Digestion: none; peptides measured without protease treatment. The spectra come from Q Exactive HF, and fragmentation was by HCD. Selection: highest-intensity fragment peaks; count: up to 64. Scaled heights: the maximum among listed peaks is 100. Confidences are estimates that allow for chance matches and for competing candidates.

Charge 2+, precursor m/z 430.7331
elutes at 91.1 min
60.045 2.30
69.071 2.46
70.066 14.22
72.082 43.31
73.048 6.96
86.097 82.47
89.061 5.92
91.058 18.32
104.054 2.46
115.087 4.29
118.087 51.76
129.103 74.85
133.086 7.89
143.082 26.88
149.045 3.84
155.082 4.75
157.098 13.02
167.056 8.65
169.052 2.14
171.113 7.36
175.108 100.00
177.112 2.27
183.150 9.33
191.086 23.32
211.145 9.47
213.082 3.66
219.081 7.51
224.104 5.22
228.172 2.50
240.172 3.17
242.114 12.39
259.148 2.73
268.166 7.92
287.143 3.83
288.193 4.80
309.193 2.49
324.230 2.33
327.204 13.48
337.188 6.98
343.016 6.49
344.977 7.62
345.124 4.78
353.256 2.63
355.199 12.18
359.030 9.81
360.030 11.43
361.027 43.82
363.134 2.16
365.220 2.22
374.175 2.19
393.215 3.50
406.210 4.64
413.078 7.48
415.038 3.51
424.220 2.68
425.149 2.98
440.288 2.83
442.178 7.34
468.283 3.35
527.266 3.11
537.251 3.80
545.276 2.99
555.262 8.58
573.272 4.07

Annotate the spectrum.
- 60.045: a1
- 70.066: immonium P
- 72.082: immonium V
- 86.097: immonium L/I
- 104.054: immonium M
- 118.087: y1
- 155.082: internal GP
- 157.098: y2-H2O
- 171.113: internal IG
- 175.108: y2
- 183.150: internal PL-CO
- 191.086: a2
- 211.145: internal PL
- 219.081: b2
- 224.104: internal SGP-H2O
- 242.114: internal SGP
- 268.166: internal GPL
- 288.193: y3
- 324.230: internal PLI
- 345.124: b4-H2O
- 355.199: internal SGPL
- 363.134: b4
- 442.178: b5-H2O
- 545.276: a6
- 555.262: b6-H2O
- 573.272: b6

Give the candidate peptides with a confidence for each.
SMSGPLIGV (near certain, 99%)

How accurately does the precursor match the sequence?
Theoretical m/z = 430.7309, thus error = +5.0 ppm.

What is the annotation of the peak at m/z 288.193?
It is y3 at m/z 288.193: the last 3 residues (IGV), charge 1+.